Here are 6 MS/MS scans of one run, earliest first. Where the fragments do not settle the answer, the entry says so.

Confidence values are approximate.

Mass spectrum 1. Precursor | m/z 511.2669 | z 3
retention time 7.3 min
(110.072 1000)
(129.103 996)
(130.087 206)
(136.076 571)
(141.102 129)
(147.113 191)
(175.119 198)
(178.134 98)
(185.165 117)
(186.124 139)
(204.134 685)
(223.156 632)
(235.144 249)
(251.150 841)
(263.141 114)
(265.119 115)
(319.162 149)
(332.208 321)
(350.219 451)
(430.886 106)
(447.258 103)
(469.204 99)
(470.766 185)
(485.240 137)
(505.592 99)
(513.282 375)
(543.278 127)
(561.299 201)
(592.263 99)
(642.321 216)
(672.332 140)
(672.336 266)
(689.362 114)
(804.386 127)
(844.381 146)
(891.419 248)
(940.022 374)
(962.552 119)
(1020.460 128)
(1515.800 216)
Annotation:
110.072 → immonium H
129.103 → y1-H2O
130.087 → y1-NH3
136.076 → immonium Y
141.102 → b2-H2O++
147.113 → y1
186.124 → b1
204.134 → y2
485.240 → y5
505.592 → p-NH3+++
Shortlist: {"[Carbamidomethyl]-KINDYVEKGSHGK": 0.10, "KINDYVEK[Carbamidomethyl]GSHGK": 0.10, "K[Carbamidomethyl]INDYVEKGSHGK": 0.05, "KINDYVEKGSH[Carbamidomethyl]GK": 0.05}

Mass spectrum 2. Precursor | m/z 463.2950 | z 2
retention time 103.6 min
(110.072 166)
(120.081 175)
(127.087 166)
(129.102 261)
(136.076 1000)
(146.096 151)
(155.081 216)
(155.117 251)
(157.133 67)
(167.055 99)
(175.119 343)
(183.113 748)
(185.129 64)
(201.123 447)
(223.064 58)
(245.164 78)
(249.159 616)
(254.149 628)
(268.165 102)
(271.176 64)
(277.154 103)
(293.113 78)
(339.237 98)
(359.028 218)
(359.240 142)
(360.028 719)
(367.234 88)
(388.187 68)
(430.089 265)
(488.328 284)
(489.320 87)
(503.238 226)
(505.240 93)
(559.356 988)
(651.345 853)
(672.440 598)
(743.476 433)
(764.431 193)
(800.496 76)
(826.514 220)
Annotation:
155.117 → a2
175.119 → y1
183.113 → b2
254.149 → b3
271.176 → y2-NH3
339.237 → a4
367.234 → b4
559.356 → y5
672.440 → y6
743.476 → y7
800.496 → y8
Shortlist: {"[Delta:H(2)C(2)]-VGALASLIR": 0.85}
Organism: Homo sapiens

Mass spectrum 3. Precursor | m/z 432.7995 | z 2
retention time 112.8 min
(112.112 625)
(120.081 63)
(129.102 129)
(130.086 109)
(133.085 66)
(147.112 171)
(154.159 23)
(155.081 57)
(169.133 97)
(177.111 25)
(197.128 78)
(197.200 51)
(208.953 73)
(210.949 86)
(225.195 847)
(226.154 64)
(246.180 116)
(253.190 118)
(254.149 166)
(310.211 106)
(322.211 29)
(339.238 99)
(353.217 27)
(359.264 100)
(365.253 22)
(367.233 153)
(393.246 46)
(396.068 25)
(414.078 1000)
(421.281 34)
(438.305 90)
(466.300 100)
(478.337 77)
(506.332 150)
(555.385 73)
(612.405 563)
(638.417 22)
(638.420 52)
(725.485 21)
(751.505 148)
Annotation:
112.112 → a1
129.102 → y1-H2O
130.086 → y1-NH3
147.112 → y1
155.081 → int. GP
169.133 → int. PV-CO
197.128 → int. PV
225.195 → a2
246.180 → y2
253.190 → b2
254.149 → int. GPV
310.211 → b3
359.264 → y3
367.233 → int. LGPV
478.337 → a5
506.332 → b5
555.385 → y5
612.405 → y6
725.485 → y7
Shortlist: {"[Delta:H(2)C(2)]-LLGPVLVK": 0.80}

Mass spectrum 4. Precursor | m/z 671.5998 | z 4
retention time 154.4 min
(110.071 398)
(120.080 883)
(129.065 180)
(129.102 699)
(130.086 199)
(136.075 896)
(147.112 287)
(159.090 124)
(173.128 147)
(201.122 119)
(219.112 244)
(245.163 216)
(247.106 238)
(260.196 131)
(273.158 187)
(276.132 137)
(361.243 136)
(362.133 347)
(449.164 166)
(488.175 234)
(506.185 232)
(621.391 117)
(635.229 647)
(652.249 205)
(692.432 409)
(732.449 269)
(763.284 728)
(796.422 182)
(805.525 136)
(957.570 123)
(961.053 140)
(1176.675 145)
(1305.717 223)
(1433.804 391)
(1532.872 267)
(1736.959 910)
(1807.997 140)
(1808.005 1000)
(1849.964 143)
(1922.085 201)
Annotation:
110.071 → immonium H
120.080 → immonium F
129.065 → int. AG
129.102 → y1-H2O
130.086 → y1-NH3
136.075 → immonium Y
147.112 → y1
219.112 → a2
247.106 → b2
260.196 → y2
276.132 → int. AGF
361.243 → y3
362.133 → b3
449.164 → b4
488.175 → b5-H2O
506.185 → b5
621.391 → y5
635.229 → b6
692.432 → y6
763.284 → b7
805.525 → y7
961.053 → y17++
1176.675 → y10
1305.717 → y11
1433.804 → y12
1532.872 → y13
1736.959 → y15
1808.005 → y16
Shortlist: {"[Delta:H(2)C(2)]-YGDSGEQIAGFVKEFSHIAFLTIK": 0.90}
Organism: Homo sapiens

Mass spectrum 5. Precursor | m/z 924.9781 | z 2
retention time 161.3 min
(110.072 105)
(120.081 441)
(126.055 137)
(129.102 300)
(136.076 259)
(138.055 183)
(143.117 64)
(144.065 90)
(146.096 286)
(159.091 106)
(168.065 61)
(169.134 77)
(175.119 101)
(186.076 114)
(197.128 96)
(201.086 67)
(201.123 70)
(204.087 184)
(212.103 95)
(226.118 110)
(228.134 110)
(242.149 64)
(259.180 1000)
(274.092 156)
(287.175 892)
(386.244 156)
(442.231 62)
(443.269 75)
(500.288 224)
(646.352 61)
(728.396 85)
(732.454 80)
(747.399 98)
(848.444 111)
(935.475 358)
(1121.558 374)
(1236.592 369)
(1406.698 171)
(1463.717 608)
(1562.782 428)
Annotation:
120.081 → immonium F
159.091 → immonium W
175.119 → y1
228.134 → int. GGL
259.180 → a2
287.175 → b2
386.244 → b3
443.269 → b4
500.288 → b5
646.352 → y5
728.396 → b7
747.399 → y6
848.444 → y7
935.475 → y8
1121.558 → y9
1236.592 → y10
1406.698 → y12
1463.717 → y13
1562.782 → y14
Shortlist: {"[Delta:H(2)C(2)]-LFVGGLDWSTTQETLR": 0.85}
Organism: Homo sapiens

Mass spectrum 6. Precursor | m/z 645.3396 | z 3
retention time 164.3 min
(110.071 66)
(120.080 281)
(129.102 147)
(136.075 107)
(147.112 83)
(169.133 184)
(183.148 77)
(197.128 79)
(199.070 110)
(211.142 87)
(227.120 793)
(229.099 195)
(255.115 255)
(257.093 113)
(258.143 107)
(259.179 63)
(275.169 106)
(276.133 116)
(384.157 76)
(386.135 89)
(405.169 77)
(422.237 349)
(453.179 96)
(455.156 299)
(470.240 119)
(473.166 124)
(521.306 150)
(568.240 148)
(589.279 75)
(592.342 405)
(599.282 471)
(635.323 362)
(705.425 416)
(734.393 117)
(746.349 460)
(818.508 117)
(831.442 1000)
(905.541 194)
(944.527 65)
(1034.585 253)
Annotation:
120.080 → immonium F
183.148 → a2
211.142 → b2
470.240 → b4
599.282 → b5
635.323 → y6
734.393 → y7
746.349 → b6
831.442 → y8
944.527 → y9
Shortlist: {"[Delta:H(2)C(2)]-LAMQEFMILPVGAANFR": 0.90}
Organism: Homo sapiens

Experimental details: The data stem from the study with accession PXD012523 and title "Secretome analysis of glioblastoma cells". Species of origin: Homo sapiens. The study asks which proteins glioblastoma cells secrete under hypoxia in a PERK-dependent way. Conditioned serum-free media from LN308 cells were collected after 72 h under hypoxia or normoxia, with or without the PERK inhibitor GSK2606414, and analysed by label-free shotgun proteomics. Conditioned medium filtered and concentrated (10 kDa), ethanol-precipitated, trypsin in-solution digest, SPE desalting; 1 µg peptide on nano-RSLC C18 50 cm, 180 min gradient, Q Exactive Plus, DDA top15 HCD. Experimental condition: strain: LN308 glioblastoma cell line; material: conditioned medium (secretome); medium: serum-free DMEM; extract: ethanol-precipitated proteins, tryptic digest. Peptides were produced with trypsin as the protease.